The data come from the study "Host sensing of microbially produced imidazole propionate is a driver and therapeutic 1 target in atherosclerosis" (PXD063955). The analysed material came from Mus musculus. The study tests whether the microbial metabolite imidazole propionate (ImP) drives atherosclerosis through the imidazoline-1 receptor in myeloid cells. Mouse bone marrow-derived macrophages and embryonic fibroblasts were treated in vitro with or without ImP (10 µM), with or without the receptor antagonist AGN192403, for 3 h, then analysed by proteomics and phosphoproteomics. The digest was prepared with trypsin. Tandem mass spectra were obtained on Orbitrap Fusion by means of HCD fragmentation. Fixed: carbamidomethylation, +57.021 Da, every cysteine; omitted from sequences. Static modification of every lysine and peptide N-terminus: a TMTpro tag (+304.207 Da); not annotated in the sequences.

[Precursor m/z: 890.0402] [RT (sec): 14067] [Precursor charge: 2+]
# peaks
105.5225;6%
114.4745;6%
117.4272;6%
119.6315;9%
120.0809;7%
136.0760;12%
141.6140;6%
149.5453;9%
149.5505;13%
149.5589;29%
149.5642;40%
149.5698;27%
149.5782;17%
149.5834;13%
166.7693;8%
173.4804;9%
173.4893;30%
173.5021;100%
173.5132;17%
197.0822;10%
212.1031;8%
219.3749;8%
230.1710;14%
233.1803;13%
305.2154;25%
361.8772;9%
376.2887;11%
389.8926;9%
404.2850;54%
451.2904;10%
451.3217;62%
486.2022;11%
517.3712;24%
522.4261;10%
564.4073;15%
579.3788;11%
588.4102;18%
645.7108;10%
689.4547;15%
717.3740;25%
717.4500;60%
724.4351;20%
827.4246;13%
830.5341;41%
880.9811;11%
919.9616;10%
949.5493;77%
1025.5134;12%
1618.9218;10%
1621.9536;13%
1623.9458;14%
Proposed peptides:
- VLAELPQCLK: 0.99
Formula: C68[13C]14H141N15[15N]4O21S; Theoretical neutral mass: 1778.0621 Da; Precursor mass error: +2.1 ppm; Share of listed intensity explained: 41%; Cleavages seen: 8 of 9; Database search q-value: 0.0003; Residues whose order the peaks leave open: P6-Q7
Assignments: 305.2154 intact tag; 376.2887 a1; 404.2850 b1; 451.3217 y1; 517.3712 b2; 564.4073 y2; 588.4102 b3; 689.4547 a4; 717.4500 b4; 724.4351 y3; 830.5341 b5; 949.5493 y5